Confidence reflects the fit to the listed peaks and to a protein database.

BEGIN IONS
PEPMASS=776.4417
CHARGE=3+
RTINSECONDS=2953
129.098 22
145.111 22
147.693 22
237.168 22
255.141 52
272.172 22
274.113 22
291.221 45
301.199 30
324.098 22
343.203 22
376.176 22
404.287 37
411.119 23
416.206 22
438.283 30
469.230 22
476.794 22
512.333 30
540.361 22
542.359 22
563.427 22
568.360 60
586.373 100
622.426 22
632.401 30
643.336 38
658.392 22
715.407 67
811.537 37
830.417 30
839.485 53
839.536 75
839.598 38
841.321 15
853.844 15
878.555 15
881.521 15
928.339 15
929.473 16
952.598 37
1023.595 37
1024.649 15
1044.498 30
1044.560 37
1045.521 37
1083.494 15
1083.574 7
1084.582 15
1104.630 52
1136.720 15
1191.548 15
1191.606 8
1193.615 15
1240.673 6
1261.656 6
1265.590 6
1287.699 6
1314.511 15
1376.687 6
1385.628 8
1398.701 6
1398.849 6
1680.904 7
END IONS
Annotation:
m/z 272.17: y2+ +PR
m/z 343.20: y3+ +A
m/z 658.39: y6+ +TLT
m/z 715.41: y7+ +G
m/z 1191.61: y11+
m/z 586.37: b4+
m/z 952.60: b8+
m/z 476.79: b8++
m/z 1136.72: b10+ +AL
m/z 255.14: y2-NH3+
m/z 568.36: b4-H2O+
m/z 145.11: cleaved tag
Best candidate: [Acetyl]-AVTK[iTRAQ4plex]PGVIALFDVDGTLTAPR
Estimated confidence: high, 90%
Modifications: acetylation on the N-terminus and an iTRAQ 4-plex tag on K4
Theoretical neutral mass: 2326.3018 Da
Explained intensity: 27%
Cleavages seen: 7 of 20
Source protein: Phosphomannomutase (COLO4_12672, A0A1R3K005)
Protein positions: 2-22
Protein's organism: Corchorus olitorius
Precursor neutral mass: 2326.303 Da
Residues the ladder does not order: A1-K4, P5-I8, A9-L10, F11-D14, T16-T18, P20-R21

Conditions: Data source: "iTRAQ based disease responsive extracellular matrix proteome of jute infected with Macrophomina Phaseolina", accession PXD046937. Taxonomy: Corchorus olitorius. Experimental condition: run type: fraction series; material: seedling extracellular matrix; extract: CaCl2-extracted cell wall proteins; itraq mix: uninfected control (114), Macrophomina phaseolina infected 24 h (115), 48 h (116), 96 h (117); fraction: SCX fraction 2. The protein sample was treated with trypsin for digestion. Spectra were acquired on TripleTOF 6600.